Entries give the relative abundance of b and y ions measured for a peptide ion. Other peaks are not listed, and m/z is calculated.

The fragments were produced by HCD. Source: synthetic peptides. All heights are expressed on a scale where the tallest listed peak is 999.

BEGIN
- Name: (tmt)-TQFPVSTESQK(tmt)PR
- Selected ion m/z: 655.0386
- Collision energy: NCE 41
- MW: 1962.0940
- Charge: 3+
mass/charge Relative Ion
175.119 150 y1
272.172 230 y2
315.218 20 y3²⁺
331.218 280 b1
379.248 20 y4²⁺
422.764 220 y5²⁺
459.276 879 b2
487.285 20 y6²⁺
537.809 40 y7²⁺
581.325 80 y8²⁺
606.345 999 b3
629.430 50 y3
630.859 40 y9²⁺
679.385 340 y10²⁺
703.398 60 b4
752.920 100 y11²⁺
757.488 40 y4
802.466 150 b5
816.949 20 y12²⁺
844.520 170 y5
846.472 30 b11²⁺
889.498 70 b6
973.563 100 y6
990.546 40 b7
1074.610 130 y7
1119.588 40 b8
1161.642 250 y8
1260.711 110 y9
1334.679 20 b10
1357.764 380 y10
1504.832 50 y11
END

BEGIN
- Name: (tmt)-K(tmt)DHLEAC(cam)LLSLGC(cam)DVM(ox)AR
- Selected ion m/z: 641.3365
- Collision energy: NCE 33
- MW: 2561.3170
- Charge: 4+
mass/charge Relative Ion
175.119 40 y1
246.156 50 y2
351.731 50 b2²⁺
361.218 40 b5³⁺
384.162 90 y6²⁺
384.897 80 b6³⁺
393.191 80 y3
412.673 50 y7²⁺
420.261 30 b3²⁺
438.241 350 b7³⁺
469.215 50 y8²⁺
475.936 110 b8³⁺
476.803 60 b4²⁺
492.260 120 y4
512.731 30 y9²⁺
513.630 30 b9³⁺
541.324 130 b5²⁺
542.641 150 b10³⁺
576.843 230 b6²⁺
599.343 10 b12³⁺
607.287 190 y5
656.858 999 b7²⁺
702.455 40 b2
713.400 849 b8²⁺
767.317 190 y6
769.942 290 b9²⁺
813.458 220 b10²⁺
824.339 559 y7
870.000 10 b11²⁺
898.511 20 b12²⁺
937.423 80 y8
1024.455 160 y9
1137.539 10 y10
END

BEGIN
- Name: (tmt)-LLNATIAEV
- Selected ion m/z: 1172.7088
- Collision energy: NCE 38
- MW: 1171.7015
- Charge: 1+
mass/charge Relative Ion
343.254 999 b1
456.338 599 b2
570.381 899 b3
641.418 709 b4
742.466 809 b5
855.550 160 b6
926.587 140 b7
1055.630 30 b8
END

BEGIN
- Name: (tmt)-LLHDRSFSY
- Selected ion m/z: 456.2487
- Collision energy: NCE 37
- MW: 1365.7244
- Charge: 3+
mass/charge Relative Ion
182.081 649 y1
269.113 140 y2
297.202 100 b3²⁺
343.254 949 b1
354.716 130 b4²⁺
432.766 410 b5²⁺
456.338 999 b2
476.282 280 b6²⁺
549.817 240 b7²⁺
593.397 60 b3
659.315 130 y5
708.424 330 b4
774.342 330 y6
911.401 80 y7
END

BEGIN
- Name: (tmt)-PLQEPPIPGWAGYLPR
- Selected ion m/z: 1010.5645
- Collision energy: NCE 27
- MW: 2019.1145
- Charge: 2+
mass/charge Relative Ion
272.172 70 y2
385.256 30 y3
440.307 150 b2
568.366 230 b3
605.341 30 y5
662.364 70 y12²⁺
676.378 20 y6
697.408 999 b4
794.461 60 b5
1004.598 310 b7
1016.531 280 y9
1226.668 40 y11
1323.721 490 y12
1344.751 10 b10
1415.788 10 b11
1452.763 70 y13
1580.822 40 y14
END

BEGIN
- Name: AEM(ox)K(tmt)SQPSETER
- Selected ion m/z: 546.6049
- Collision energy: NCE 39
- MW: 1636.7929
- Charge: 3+
mass/charge Relative Ion
175.119 180 y1
201.087 120 b2
348.122 50 b3
353.194 70 b4²⁺
359.672 100 y6²⁺
405.209 90 y3
534.252 40 y4
621.284 130 y5
645.846 90 y9²⁺
705.380 40 b4
718.337 999 y6
933.427 40 y8
END

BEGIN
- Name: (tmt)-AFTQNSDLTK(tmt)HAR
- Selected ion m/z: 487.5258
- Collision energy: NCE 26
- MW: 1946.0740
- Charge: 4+
mass/charge Relative Ion
175.119 30 y1
192.111 20 y3²⁺
246.156 30 y2
301.207 90 b1
318.873 70 y6³⁺
357.215 20 y7³⁺
370.740 60 y4²⁺
383.215 40 y3
386.226 70 y8³⁺
421.264 200 y5²⁺
424.240 70 y9³⁺
448.276 380 b2
466.927 10 y10³⁺
477.806 370 y6²⁺
535.319 569 y7²⁺
549.323 350 b3
578.835 719 y8²⁺
635.857 999 y9²⁺
677.382 250 b4
699.886 60 y10²⁺
791.425 40 b5
993.484 30 b7
END

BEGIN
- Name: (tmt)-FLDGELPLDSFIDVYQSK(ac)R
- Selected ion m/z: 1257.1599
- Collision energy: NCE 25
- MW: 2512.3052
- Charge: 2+
mass/charge Relative Ion
175.119 120 y1
377.239 160 b1
432.257 50 y3
490.323 170 b2
560.315 60 y4
605.350 999 b3
662.371 50 b4
723.378 100 y5
791.414 410 b5
822.447 410 y6
904.498 619 b6
937.474 80 y7
1114.635 50 b8
1229.661 509 b9
1284.658 470 y10
1609.822 180 y13
1691.873 70 b13
1908.970 60 y16
END